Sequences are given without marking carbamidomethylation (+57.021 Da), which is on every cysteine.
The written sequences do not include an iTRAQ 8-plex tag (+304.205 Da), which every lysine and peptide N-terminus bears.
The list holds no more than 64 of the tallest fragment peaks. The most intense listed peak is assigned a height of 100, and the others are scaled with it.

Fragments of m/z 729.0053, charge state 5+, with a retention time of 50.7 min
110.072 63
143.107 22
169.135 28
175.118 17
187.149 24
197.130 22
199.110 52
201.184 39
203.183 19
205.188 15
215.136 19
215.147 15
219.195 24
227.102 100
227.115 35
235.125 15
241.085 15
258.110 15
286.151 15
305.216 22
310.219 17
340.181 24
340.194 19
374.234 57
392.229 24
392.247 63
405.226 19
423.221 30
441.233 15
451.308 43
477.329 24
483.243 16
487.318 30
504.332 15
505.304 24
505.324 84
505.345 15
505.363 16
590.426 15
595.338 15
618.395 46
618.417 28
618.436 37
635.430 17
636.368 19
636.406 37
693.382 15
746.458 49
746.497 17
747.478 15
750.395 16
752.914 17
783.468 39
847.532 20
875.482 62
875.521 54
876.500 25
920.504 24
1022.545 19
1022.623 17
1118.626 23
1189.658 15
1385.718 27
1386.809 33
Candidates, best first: {"SIIQEFPEITILTTEVHPVAPTHFGQK": "good"}
Calculated mass: 3640.0126 Da; Intensity explained: 35%; Cleavages seen: 9 of 26; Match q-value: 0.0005; Protein: Phosphoribosyltransferase domain-containing protein (UPRT, A0ABI7VVR8); Measured neutral mass: 3639.990 Da; Order not shown by the fragments: F6-V19, P21-H23, G25-K27
Explained peaks: 110.072 is immonium H; 305.216 is tag ion; 392.247 is b1; 405.226 is internal-HPVA; 441.233 is internal-PEIT; 477.329 is a2; 487.318 is b2-H2O; 505.324 is b2; 590.426 is a3; 595.338 is y8++; 618.417 is b3; 636.368 is y9-NH3++; 636.406 is y3; 746.458 is b4; 752.914 is y11-H2O++; 783.468 is y4; 875.521 is b5; 1118.626 is y7; 1189.658 is y8

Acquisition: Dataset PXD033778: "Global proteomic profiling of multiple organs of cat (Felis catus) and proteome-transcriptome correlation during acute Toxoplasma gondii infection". The sample derives from Felis catus. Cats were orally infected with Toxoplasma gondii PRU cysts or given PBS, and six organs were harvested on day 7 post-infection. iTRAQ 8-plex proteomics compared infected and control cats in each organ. Recorded for this sample: time: 7 days post-infection. The digesting enzyme was trypsin. Mass spectrometer: TripleTOF 5600.